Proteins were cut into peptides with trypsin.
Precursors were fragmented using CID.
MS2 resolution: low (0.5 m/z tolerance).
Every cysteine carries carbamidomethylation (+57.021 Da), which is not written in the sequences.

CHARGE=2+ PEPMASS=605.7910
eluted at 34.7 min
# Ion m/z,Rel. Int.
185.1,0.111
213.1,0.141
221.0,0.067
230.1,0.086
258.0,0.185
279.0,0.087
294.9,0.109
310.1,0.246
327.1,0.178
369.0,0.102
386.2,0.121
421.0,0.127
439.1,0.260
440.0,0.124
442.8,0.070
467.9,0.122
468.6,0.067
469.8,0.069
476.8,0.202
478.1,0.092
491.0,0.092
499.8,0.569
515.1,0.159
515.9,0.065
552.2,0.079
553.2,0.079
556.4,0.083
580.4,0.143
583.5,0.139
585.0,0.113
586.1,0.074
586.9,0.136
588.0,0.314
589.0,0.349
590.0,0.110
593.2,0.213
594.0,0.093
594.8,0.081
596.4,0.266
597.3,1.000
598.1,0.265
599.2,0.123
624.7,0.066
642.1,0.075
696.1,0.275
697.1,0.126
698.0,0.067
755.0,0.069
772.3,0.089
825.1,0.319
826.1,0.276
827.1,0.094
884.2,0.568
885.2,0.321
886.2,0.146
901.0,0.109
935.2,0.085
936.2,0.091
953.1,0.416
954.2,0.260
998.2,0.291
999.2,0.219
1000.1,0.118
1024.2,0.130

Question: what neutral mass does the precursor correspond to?
Result 1209.567 Da; calc: (m/z − 1.00728) × 2.

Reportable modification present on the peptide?
No, none.

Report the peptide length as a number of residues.
Number of residues: 10.

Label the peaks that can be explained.
y2 +YK at 310.1, y3 +E at 439.1, y4 +I at 552.2, y6 +SG at 696.1, y7 +E at 825.1, y8 +Q at 953.1, y9 +A at 1024.2, b2 +WA at 258.0, b3 +Q at 386.2, b4 +E at 515.1, b7 +SGI at 772.3, y3-H2O at 421.0, b3-NH3 at 369.0, b5-NH3 at 585.0, b6-NH3 at 642.1, b8-NH3 at 884.2, a2 at 230.1, b4 13C at 515.9, y6 13C at 697.1, b8-NH3 13C at 885.2, y8 13C at 954.2

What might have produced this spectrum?
WAQESGIEYK
Assignment confidence: secure, 99%

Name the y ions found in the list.
y2, y3, y4, y6, y7, y8 and y9.

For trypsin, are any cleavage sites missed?
Missed cleavages: none.

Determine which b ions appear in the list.
b2, b3, b4 and b7.